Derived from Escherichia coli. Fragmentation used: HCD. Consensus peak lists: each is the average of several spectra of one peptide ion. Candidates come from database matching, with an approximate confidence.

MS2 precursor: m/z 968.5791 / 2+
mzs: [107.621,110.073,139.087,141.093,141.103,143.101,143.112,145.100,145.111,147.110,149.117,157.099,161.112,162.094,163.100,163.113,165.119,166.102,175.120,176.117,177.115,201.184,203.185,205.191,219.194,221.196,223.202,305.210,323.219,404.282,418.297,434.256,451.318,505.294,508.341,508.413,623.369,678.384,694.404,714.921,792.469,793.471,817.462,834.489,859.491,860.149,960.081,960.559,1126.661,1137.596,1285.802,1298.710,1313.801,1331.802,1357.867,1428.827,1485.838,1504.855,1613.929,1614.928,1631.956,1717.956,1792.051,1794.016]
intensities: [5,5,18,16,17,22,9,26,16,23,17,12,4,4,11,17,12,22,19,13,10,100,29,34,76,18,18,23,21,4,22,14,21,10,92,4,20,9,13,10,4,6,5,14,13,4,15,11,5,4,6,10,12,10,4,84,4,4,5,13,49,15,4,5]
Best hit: (itraq8)-LMERPIVVAN(deam)GK(itraq8) [0.99]
PTMs: an iTRAQ 8-plex tag on the N-terminus, deamidation on N10 and an iTRAQ 8-plex tag on K12; Matched intensity: 31%; Bond coverage: 8 of 11; Order not fixed by the main ion series: M2-E3, P5-V7
Peak labels: 451.32 is y(1), 508.34 is y(2), 623.37 is y(3), 694.40 is y(4), 793.47 is y(5), 418.30 is b(1), 678.38 is b(3), 834.49 is b(4), 1313.80 is b(9), 1428.83 is b(10), 714.92 is b(10)²⁺, 1485.84 is b(11), 817.46 is b(4)-NH3, 1126.66 is b(7)-NH3, 1285.80 is a(9), 960.08 is precursor-NH3²⁺, 305.21 is tag ion